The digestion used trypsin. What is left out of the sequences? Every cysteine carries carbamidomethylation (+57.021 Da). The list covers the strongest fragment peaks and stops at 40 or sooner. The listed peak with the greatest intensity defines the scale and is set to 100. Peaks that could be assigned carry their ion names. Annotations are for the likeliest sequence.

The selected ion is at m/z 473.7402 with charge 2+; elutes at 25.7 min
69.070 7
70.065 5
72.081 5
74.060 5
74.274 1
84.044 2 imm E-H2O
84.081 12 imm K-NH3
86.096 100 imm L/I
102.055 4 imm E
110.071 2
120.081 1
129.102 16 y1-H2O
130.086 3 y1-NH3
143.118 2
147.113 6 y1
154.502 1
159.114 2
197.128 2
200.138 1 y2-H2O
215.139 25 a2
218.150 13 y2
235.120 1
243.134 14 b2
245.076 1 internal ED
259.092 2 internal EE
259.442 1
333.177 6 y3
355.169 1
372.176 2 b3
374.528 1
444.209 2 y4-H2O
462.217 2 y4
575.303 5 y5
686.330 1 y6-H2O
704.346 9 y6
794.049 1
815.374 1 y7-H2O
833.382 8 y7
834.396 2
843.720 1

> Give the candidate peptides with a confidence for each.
{"IEELEDAK": "firm"}

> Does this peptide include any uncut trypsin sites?
It has none.

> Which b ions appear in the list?
b2 and b3.

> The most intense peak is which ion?
m/z 86.096: imm L/I, the immonium ion of leucine or isoleucine.